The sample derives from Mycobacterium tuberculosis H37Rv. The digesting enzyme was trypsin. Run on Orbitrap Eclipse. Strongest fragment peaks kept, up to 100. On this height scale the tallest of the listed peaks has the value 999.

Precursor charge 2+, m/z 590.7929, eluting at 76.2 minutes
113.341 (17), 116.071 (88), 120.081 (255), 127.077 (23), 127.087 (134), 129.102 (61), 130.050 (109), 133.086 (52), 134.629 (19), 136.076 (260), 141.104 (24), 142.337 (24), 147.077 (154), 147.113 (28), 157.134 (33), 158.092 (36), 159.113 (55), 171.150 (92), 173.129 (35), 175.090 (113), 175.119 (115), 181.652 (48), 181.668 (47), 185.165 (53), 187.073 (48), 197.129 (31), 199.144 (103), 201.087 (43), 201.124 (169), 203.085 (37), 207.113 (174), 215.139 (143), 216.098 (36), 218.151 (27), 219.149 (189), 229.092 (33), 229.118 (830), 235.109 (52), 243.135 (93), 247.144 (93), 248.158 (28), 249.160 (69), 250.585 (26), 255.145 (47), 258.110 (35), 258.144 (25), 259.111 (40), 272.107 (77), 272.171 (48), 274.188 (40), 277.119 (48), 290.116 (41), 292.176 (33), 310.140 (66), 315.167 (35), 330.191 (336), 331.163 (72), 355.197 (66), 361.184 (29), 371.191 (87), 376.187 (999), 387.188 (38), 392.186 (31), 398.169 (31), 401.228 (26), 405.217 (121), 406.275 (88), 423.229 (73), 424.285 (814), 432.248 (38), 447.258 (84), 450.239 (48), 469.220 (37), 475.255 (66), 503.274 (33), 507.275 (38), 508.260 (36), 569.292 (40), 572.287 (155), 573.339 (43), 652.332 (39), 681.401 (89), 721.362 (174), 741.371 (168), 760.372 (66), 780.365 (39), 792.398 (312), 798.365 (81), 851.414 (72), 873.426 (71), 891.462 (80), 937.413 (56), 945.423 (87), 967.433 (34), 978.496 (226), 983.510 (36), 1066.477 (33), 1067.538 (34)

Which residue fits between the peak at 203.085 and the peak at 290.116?
Peak-to-peak difference 87.031; matches serine (S), residue mass 87.032.

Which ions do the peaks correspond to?
136.08 = immonium Y, 158.09 = y_1-NH3, 175.09 = a_2, 175.12 = y_1, 203.09 = b_2, 255.15 = y_2-NH3, 272.11 = b_3-H2O, 272.17 = y_2, 290.12 = b_3, 361.18 = y_6^2, 721.36 = y_6, 792.40 = y_7, 891.46 = y_8, 978.50 = y_9

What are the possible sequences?
AMSVASQYAPR (confidence 99%)

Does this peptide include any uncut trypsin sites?
None present.

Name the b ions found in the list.
b2 and b3.